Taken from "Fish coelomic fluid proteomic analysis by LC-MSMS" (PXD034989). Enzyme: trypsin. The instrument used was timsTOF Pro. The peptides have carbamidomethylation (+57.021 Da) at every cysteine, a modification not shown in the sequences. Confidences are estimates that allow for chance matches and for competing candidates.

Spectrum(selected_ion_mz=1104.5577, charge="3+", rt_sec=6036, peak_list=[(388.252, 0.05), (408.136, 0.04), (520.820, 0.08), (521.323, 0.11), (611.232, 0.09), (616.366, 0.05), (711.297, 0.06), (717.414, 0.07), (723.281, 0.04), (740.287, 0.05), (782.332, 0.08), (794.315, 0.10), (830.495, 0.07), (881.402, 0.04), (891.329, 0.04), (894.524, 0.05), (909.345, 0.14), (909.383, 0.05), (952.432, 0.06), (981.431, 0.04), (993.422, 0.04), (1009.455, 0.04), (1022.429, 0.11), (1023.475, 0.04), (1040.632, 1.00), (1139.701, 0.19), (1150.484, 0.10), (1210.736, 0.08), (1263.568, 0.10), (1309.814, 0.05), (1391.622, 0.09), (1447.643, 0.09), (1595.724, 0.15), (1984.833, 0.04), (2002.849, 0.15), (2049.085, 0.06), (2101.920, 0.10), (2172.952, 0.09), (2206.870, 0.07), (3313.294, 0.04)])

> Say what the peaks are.
388.25 y3
616.37 y5
717.41 y6
830.50 y7
1040.63 y9
520.82 y9++
1139.70 y10
1210.74 y11
1309.81 y12
2049.09 y18
723.28 b6
794.32 b7
909.35 b8
1022.43 b9
1150.48 b10
1263.57 b11
1391.62 b12
1595.72 b14
2002.85 b17
2101.92 b18
2172.95 b19
891.33 b8-H2O
1984.83 b17-H2O
408.14 internal-YED

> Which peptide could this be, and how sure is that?
IYEDSDADLQLQGFYDEVAVPLLTDIQLK (99%)